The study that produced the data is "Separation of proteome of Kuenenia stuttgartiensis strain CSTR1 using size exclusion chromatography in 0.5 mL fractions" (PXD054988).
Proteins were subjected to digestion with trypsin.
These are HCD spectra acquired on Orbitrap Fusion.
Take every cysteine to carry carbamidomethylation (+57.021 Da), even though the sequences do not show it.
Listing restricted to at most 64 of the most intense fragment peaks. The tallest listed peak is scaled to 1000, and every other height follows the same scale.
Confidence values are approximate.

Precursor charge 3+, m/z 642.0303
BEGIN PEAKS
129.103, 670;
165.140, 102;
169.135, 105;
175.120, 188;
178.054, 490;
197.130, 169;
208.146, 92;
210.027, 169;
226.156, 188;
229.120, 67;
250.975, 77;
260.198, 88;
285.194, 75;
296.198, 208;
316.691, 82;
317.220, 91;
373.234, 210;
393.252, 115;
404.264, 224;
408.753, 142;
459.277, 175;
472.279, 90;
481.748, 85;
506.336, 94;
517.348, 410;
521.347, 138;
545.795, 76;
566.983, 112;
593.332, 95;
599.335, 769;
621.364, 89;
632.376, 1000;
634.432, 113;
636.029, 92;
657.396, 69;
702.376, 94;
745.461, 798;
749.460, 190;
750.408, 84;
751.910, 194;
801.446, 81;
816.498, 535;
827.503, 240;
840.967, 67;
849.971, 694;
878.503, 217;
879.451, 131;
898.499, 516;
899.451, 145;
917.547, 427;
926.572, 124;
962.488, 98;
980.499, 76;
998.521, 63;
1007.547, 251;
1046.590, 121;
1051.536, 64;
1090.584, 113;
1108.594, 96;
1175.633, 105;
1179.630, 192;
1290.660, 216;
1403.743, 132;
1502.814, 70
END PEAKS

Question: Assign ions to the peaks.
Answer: {"175.12": "y(1) +R", "404.26": "y(3) +TK", "517.35": "y(4) +I", "632.38": "y(5) +D", "316.69": "y(5)^2+", "745.46": "y(6) +L", "373.23": "y(6)^2+", "816.50": "y(7) +A", "408.75": "y(7)^2+", "917.55": "y(8) +T", "459.28": "y(8)^2+", "1046.59": "y(9) +E", "1175.63": "y(10) +E", "1290.66": "y(11) +D", "1403.74": "y(12) +I", "702.38": "y(12)^2+", "1502.81": "y(13) +V", "751.91": "y(13)^2+", "801.45": "y(14)^2+ +V", "849.97": "y(15)^2+ +P", "566.98": "y(15)^3+", "898.50": "y(16)^2+ +P", "599.34": "y(16)^3+", "226.16": "b(2) +KP", "521.35": "b(5) +PVV", "634.43": "b(6) +I", "749.46": "b(7) +D", "878.50": "b(8) +E", "1007.55": "b(9) +E", "1108.59": "b(10) +T", "1179.63": "b(11) +A", "840.97": "y(15)-18^2+", "208.15": "b(2)-18", "1090.58": "b(10)-18", "545.80": "b(10)-18^2+", "636.03": "precursor-18^3+", "169.14": "int. PV-28", "197.13": "int. PV", "229.12": "int. ID", "296.20": "int. PVV", "393.25": "int. PPVV", "506.34": "int. PPVVI", "621.36": "int. PPVVID"}

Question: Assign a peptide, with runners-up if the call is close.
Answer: KPPVVIDEETALDITKR
Match confidence: 0.99